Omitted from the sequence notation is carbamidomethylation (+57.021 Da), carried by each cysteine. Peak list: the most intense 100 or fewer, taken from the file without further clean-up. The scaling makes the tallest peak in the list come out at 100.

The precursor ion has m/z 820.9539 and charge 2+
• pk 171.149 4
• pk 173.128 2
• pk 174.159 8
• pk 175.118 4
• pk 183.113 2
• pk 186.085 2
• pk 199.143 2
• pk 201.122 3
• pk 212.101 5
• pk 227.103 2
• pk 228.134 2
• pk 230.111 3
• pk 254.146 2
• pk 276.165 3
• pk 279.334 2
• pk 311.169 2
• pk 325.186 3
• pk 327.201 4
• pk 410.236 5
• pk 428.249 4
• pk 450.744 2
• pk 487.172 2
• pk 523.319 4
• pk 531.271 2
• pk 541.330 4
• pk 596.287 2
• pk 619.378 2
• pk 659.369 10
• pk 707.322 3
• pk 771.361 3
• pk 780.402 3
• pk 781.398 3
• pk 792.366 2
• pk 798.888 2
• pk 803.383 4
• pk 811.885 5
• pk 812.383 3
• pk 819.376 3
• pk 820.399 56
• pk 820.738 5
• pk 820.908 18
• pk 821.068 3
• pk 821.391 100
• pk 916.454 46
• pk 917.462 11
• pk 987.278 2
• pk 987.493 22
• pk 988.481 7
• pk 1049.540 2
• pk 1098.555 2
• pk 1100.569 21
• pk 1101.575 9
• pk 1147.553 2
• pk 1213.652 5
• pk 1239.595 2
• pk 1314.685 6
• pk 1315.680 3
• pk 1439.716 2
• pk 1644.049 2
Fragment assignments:
  659.37 y(6)
  916.45 y(8)
  987.49 y(9)
  1100.57 y(10)
  1213.65 y(11)
  1314.69 y(12)
  199.14 b(2)
  327.20 b(3)
  428.25 b(4)
  541.33 b(5)
  410.24 b(4)-H2O
  523.32 b(5)-H2O
  171.15 a(2)
  212.10 internal QT-H2O
  228.13 internal VQ
  230.11 internal QT
  596.29 internal PCPLQ
  917.46 y(8) iso1
  1101.58 y(10) iso1
  1315.68 y(12) iso1
Candidate peptides: {"VVQTLLAPCPLQSSK": 0.99}
Modifications: only the fixed ones
Monoisotopic mass: 1639.8967 Da
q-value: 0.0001
Measured neutral mass: 1639.893 Da
Residues the ladder does not order: P8-C9, P10-K15

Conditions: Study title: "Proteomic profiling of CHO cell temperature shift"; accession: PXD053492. The origin of the sample is Cricetulus griseus. Recorded for this sample: strain: CHO-K1 (monoclonal antibody producing); material: cells; medium: SFM-II; treatment: temperature shift to 31 °C. Protein cleavage by trypsin. Setup: Orbitrap Eclipse, HCD.